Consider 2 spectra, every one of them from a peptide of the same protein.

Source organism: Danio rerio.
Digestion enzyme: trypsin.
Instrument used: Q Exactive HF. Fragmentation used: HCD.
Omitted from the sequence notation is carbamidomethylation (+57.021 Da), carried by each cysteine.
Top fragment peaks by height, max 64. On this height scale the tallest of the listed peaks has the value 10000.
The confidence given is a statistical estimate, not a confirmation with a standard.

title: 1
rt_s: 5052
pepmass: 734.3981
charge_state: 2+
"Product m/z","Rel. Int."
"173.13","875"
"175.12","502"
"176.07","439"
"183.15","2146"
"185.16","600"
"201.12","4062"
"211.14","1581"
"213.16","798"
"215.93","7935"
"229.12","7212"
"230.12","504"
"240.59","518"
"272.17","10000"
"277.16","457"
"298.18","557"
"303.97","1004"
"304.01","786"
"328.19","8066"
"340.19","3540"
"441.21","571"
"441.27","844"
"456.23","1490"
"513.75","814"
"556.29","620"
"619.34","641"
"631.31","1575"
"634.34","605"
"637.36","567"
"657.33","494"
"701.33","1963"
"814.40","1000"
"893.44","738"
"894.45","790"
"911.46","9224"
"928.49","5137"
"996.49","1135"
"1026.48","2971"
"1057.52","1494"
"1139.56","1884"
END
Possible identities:
#1 SLPIEPTVPFDPR (99%)
Peak assignments: {"175.12": "y1", "272.17": "y2", "631.31": "y5", "928.49": "y8", "634.34": "y11^2+", "201.12": "b2", "298.18": "b3", "637.36": "b6", "814.40": "y7-NH3", "911.46": "y8-NH3", "456.23": "y8-NH3^2+", "619.34": "b6-H2O", "173.13": "a2", "183.15": "internal LP-CO", "211.14": "internal LP", "340.19": "internal PIE", "657.33": "internal PTVPFD"}

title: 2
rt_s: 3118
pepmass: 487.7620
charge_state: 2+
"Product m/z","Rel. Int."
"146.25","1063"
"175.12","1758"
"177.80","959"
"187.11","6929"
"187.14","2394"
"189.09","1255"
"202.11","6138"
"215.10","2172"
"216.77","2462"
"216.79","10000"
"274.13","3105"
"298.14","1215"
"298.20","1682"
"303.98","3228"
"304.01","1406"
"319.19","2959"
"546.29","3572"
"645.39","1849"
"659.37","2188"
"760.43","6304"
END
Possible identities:
#1 DVTIEELR (99%)
Peak assignments: {"175.12": "y1", "546.29": "y4", "659.37": "y5", "760.43": "y6", "215.10": "b2", "298.14": "b3-H2O", "187.11": "a2"}

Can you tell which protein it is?
NADPH:adrenodoxin oxidoreductase, mitochondrial (fdxr, E7FB58).

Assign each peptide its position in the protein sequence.
DVTIEELR (117-124), SLPIEPTVPFDPR (358-370).

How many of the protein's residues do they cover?
Coverage by residue: 21 of 486 (4%).